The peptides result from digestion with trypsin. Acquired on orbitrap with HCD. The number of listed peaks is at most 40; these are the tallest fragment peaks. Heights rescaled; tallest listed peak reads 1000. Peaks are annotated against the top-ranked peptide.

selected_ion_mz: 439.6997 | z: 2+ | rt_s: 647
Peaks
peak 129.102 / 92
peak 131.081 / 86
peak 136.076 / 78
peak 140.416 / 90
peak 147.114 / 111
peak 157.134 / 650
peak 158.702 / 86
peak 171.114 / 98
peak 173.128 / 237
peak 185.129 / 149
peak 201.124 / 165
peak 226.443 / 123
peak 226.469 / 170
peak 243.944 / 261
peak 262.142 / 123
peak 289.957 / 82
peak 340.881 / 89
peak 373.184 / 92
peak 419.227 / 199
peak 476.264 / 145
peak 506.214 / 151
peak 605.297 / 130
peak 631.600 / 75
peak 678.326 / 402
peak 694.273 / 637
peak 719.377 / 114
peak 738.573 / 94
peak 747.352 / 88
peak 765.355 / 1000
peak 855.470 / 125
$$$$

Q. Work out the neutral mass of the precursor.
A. With 1.00728 as the proton mass, (m/z − 1.00728) × 2 = 877.385 Da.

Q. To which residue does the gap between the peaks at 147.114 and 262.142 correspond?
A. Observed 115.028, residue mass 115.027, matched to aspartate (D).

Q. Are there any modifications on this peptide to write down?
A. Negative.

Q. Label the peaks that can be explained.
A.
157.134: a2
694.273: y6
506.214: y4
185.129: b2
262.142: y2
147.114: y1
129.102: y1-H2O

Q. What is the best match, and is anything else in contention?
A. ALGMDEDK
Assignment confidence: 0.95